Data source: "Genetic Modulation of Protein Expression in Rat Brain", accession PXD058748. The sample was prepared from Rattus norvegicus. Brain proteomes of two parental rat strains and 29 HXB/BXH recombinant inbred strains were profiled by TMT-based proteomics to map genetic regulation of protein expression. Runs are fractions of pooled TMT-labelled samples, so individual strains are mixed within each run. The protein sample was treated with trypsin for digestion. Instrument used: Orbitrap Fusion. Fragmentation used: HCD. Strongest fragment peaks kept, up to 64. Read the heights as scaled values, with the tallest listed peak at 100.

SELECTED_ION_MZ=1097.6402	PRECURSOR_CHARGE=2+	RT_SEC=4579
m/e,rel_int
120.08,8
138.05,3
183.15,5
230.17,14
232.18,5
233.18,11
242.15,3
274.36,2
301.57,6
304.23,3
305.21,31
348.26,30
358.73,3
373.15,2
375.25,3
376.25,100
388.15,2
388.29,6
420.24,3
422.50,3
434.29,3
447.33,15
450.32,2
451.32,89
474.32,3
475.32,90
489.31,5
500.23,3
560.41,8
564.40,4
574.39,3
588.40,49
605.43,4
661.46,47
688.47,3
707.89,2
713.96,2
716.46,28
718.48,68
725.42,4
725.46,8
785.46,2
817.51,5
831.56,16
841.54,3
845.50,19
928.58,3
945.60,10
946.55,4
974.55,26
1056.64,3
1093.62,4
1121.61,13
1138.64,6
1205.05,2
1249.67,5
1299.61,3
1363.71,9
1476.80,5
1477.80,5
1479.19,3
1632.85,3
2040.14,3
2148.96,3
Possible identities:
1. [TMTpro]-AVIQEEFQNLGPIK[TMTpro] | secure, 99%
Mods: a TMTpro tag on the N-terminus and a TMTpro tag on K14; Precursor mass error: +0.2 ppm; Intensity explained: 84%; Bond coverage: 13 of 13; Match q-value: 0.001; Protein: Na(+)/dicarboxylate cotransporter 3 (Slc13a3, Q9Z0Z5)
Peak identities:
  451.32 y1
  564.40 y2
  661.46 y3
  718.48 y4
  831.56 y5
  945.60 y6
  376.25 b1
  475.32 b2
  588.40 b3
  716.46 b4
  845.50 b5
  974.55 b6
  1121.61 b7
  1249.67 b8
  1363.71 b9
  1476.80 b10
  434.29 y1-NH3
  928.58 y6-NH3
  1056.64 y7-NH3
  348.26 a1
  447.33 a2
  560.41 a3
  688.47 a4
  817.51 a5
  946.55 a6
  1093.62 a7
  242.15 IQ internal
  500.23 IQEE internal
  120.08 Imm-F
  305.21 tag ion
  1477.80 b10 M+1